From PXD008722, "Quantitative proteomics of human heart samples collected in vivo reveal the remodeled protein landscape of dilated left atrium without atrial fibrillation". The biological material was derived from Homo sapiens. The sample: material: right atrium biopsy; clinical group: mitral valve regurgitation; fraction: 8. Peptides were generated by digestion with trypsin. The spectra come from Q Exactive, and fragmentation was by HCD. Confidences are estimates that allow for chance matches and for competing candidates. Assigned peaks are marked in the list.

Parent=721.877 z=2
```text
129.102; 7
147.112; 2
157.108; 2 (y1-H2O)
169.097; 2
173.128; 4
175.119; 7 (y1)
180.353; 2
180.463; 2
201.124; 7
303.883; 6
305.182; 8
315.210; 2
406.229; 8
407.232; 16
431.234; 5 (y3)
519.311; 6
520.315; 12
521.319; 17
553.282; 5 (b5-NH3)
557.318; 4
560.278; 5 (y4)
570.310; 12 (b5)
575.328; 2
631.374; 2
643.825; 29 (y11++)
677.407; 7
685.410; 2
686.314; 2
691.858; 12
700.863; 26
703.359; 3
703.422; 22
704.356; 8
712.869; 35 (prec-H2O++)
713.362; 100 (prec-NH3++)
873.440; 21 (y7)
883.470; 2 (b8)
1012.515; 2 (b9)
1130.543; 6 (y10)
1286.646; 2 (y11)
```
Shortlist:
#1 RRAADALEEQQR	confident
Modifications: none; Formula: C57H99N23O21; Calculated mass: 1441.7386 Da; Source protein: Nuclear mitotic apparatus protein 1 (NUMA1, Q14980); Protein's organism: Homo sapiens; Observed mass: 1441.739 Da; Stretches of unproven order: A3-D5, A6-E8